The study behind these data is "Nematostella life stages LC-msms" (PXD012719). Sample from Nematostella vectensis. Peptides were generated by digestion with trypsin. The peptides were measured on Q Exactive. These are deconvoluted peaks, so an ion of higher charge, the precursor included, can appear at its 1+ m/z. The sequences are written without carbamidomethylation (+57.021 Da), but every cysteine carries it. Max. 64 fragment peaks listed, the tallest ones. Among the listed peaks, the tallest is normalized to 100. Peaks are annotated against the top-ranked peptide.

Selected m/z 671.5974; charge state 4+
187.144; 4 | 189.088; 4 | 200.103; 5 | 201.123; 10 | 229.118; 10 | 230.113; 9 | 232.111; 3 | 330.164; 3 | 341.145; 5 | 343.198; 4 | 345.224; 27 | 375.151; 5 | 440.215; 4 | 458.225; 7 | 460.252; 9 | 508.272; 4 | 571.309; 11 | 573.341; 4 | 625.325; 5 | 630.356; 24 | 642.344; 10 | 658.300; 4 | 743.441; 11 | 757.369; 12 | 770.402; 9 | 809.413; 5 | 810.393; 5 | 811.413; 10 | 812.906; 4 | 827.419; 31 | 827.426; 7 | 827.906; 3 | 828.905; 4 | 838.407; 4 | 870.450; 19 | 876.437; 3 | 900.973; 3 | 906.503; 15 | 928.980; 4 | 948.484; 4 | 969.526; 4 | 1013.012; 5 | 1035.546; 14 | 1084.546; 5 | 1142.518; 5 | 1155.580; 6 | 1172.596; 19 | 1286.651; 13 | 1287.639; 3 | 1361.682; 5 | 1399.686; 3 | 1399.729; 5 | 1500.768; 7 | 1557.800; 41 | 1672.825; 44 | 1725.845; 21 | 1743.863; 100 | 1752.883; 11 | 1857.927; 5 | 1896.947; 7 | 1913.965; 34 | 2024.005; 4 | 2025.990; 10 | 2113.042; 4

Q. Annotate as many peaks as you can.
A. 345.224 (y3), 460.252 (y4), 630.356 (y6), 743.441 (y7), 906.503 (y8), 1035.546 (y9), 1172.596 (y10), 1286.651 (y11), 1399.729 (y12), 1500.768 (y13), 1557.800 (y14), 1672.825 (y15), 1743.863 (y16), 928.980 (y17++), 1913.965 (y18), 229.118 (b2), 330.164 (b3), 458.225 (b4), 571.309 (b5), 642.344 (b6), 770.402 (b7), 827.426 (b8), 1155.580 (y10-NH3), 827.906 (y15-H2O++), 1725.845 (y16-H2O), 1896.947 (y18-NH3), 948.484 (y18-H2O++), 2024.005 (y19-H2O), 1013.012 (y19-NH3++), 440.215 (b4-H2O), 625.325 (b6-NH3), 809.413 (b8-H2O), 810.393 (b8-NH3), 201.123 (a2), 200.103 (int. AQ), 230.113 (int. TQ), 343.198 (int. TQL)

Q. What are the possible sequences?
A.
1. VETQLAQGIADGTLNHEYLGIDGLR | firm

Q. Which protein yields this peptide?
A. Aspartate aminotransferase (NEMVEDRAFT_v1g246662, A7SPW2), residues 57 to 81.

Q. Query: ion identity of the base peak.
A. m/z 1743.863 is labelled y16, which refers to the last 16 residues (ADGTLNHEYLGIDGLR), charge 1+.

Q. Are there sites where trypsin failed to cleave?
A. No, none.

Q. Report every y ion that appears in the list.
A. y3, y4, y6, y7, y8, y9, y10, y11, y12, y13, y14, y15, y16, y17 and y18.